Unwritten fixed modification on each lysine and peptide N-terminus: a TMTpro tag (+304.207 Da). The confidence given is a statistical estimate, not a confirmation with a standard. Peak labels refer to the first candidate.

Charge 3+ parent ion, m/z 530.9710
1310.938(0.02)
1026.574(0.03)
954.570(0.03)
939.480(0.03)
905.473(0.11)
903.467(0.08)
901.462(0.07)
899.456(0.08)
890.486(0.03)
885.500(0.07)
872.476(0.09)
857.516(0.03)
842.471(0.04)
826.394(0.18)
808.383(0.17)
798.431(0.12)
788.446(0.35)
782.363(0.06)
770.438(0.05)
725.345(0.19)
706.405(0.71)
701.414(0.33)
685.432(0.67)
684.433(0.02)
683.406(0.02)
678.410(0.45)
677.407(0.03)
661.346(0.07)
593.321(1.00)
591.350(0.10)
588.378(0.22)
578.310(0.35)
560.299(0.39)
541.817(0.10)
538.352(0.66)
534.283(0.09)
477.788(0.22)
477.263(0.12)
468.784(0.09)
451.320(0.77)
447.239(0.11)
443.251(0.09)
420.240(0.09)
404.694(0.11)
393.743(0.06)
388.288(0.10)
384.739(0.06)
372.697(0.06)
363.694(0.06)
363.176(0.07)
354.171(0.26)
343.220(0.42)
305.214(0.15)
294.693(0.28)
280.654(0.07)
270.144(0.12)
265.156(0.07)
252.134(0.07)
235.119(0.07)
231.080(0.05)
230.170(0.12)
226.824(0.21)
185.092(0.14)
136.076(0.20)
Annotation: 451.320 [y1]; 538.352 [y2]; 701.414 [y3]; 788.446 [y4]; 885.500 [y5]; 443.251 [y5++]; 593.321 [b4]; 706.405 [b5]; 890.486 [b7]; 683.406 [y3-H2O]; 770.438 [y4-H2O]; 872.476 [b7-H2O]; 678.410 [a5]; 136.076 [immonium Y]; 305.214 [intact tag]
Top hit: SSGGLPSYSK - 0.99
Intensity explained: 44%
Precursor neutral mass: 1589.891 Da
Probable co-eluting peptide: DGTM(ox)TLVGAPATPHK, charge 4, m/z 530.80; its peaks: 477.263 [b2]; 578.310 [b3]; 588.378 [y2]; 685.432 [y3]; 725.345 [b4]; 826.394 [b5]; 857.516 [y5]; 939.480 [b6]; 954.570 [y6]

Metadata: Enzymatic digestion was performed using trypsin. Measured on Orbitrap Fusion Lumos.